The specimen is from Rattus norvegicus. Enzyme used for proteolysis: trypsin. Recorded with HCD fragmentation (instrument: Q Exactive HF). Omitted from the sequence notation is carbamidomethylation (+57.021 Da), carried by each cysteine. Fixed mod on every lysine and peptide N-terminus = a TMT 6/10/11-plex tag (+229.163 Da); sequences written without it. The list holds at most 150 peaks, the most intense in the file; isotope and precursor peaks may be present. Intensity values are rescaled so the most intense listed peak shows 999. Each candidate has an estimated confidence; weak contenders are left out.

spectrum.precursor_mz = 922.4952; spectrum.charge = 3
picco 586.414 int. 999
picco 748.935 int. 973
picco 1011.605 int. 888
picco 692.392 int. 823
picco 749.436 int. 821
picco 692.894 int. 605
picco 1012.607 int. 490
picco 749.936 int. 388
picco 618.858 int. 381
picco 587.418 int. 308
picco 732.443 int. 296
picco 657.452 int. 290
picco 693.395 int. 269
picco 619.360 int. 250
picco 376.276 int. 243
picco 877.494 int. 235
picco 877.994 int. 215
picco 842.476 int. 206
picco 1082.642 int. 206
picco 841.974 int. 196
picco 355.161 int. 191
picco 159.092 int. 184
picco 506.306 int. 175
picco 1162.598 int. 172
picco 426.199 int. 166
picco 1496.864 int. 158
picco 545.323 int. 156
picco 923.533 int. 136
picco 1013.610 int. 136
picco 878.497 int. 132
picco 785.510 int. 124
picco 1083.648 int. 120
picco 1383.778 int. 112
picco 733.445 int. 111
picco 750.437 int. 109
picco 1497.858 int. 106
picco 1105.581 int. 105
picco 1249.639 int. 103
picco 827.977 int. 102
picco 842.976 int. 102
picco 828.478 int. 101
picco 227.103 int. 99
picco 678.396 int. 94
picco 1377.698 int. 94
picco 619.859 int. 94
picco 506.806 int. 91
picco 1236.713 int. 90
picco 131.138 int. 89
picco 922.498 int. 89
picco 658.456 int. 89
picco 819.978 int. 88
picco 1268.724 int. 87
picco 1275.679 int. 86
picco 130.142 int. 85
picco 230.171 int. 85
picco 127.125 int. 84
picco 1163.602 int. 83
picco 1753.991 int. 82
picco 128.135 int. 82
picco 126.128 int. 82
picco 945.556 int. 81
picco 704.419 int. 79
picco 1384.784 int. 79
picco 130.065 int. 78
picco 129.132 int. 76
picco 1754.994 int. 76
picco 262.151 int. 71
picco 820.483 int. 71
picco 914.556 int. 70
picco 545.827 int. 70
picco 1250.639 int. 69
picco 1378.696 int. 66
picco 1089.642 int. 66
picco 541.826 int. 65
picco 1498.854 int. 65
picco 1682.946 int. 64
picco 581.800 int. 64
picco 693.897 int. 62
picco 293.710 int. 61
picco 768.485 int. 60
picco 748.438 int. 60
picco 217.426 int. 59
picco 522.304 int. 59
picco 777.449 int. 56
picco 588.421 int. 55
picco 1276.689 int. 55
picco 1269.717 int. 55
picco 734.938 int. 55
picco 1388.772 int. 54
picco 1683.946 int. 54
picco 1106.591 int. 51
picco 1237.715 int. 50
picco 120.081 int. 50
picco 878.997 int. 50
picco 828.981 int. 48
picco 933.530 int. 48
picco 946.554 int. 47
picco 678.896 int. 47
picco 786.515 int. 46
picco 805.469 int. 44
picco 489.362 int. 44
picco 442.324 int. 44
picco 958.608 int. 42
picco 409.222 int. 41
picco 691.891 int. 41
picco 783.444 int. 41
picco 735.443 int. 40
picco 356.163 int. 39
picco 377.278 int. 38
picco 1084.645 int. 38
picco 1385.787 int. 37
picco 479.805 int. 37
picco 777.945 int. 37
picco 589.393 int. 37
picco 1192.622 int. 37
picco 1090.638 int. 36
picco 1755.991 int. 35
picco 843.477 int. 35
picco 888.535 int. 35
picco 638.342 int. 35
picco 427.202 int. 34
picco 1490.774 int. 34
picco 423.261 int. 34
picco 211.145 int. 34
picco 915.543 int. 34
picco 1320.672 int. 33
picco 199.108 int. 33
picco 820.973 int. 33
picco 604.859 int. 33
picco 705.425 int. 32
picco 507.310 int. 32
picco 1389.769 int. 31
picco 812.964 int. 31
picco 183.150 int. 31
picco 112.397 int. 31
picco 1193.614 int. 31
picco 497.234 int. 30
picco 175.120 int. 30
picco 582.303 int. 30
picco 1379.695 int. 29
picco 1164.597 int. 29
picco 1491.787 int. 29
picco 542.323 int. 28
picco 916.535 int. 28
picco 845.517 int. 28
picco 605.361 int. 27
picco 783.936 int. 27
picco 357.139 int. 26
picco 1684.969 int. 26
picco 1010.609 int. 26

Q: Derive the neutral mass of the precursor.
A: The calculation (m/z − 1.00728) × 3 returns 2764.464 Da.

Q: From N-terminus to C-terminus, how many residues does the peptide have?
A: 25 residues in total.

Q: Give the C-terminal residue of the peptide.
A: Arginine (R).

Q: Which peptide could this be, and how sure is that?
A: IVFDTQGDGILGAGSCGGVPILFSR [fairly confident]

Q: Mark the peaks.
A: 120.081 [F immonium], 126.128 [reporter ion], 127.125 [reporter ion], 128.135 [reporter ion], 129.132 [reporter ion], 130.142 [reporter ion], 131.138 [reporter ion], 175.120 [y1], 230.171 [cleaved tag], 262.151 [y2], 409.222 [y3], 442.324 [b2], 522.304 [y4], 589.393 [b3], 704.419 [b4], 705.425 [b4 isotope], 732.443 [y6], 733.445 [y6 isotope], 805.469 [b5], 888.535 [y8], 933.530 [b6], 945.556 [y9], 946.554 [y9 isotope], 1105.581 [b8], 1106.591 [b8 isotope], 1162.598 [b9], 1163.602 [b9 isotope], 1164.597 [b9 2nd isotope], 1192.622 [y11], 1249.639 [y12], 1250.639 [y12 isotope], 1275.679 [b10], 1276.689 [b10 isotope], 1320.672 [y13], 1377.698 [y14], 1378.696 [y14 isotope], 1379.695 [y14 2nd isotope], 1388.772 [b11], 1389.769 [b11 isotope], 1490.774 [y15], 1491.787 [y15 isotope]